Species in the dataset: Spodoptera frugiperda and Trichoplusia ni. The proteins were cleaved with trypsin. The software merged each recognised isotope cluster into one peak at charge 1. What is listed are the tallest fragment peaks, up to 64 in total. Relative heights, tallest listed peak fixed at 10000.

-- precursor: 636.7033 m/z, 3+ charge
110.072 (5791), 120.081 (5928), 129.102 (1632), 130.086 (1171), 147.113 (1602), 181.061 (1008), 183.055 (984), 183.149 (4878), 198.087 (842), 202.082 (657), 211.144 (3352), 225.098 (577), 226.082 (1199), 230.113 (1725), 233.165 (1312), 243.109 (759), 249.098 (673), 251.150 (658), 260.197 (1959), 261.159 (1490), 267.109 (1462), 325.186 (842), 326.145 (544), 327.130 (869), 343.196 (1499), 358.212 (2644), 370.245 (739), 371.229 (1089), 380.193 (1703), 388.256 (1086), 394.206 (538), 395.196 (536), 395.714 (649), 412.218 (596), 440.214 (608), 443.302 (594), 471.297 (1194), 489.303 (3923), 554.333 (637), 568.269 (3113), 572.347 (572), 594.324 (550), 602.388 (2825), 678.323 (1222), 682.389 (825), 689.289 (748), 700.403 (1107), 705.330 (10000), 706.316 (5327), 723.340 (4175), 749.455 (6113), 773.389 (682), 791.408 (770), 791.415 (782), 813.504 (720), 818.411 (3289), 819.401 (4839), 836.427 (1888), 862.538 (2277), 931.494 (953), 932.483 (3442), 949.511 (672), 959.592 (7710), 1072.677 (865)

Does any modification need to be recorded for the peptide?
No, there is none to report.

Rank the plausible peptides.
#1 QNTIEHLLPLFLTQLK: 0.99

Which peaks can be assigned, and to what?
110.072 imm(H)
120.081 imm(F)
129.102 y1-H2O
130.086 y1-NH3
147.113 y1
183.149 int LP-CO
211.144 int LP
225.098 b2-H2O
226.082 b2-NH3
230.113 int TQ
233.165 int LF-CO
243.109 b2
249.098 int EH-H2O
251.150 int HL
260.197 y2
261.159 int LF
267.109 int EH
325.186 int LTQ-H2O
326.145 b3-H2O
327.130 b3-NH3
343.196 int LTQ
358.212 int PLF
370.245 y3-H2O
371.229 y3-NH3
380.193 int IEH
388.256 y3
440.214 b4-NH3
471.297 y4-H2O
489.303 y4
568.269 b5-H2O
572.347 int PLFLT
602.388 y5
700.403 int PLFLTQ
705.330 b6-H2O
706.316 b6-NH3
723.340 b6
749.455 y6
818.411 b7-H2O
819.401 b7-NH3
836.427 b7
862.538 y7
931.494 b8-H2O
932.483 b8-NH3
949.511 b8
959.592 y8
1072.677 y9

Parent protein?
Protein phosphatase PP2A regulatory subunit A (LOC118270367, A0A9R0D6C8, Spodoptera frugiperda), residues 361 to 376; number of other genes with the same peptide: 1.

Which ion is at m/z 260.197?
Ion: y2. m/z: 260.197. Corresponds to the last 2 residues (LK), charge 1+.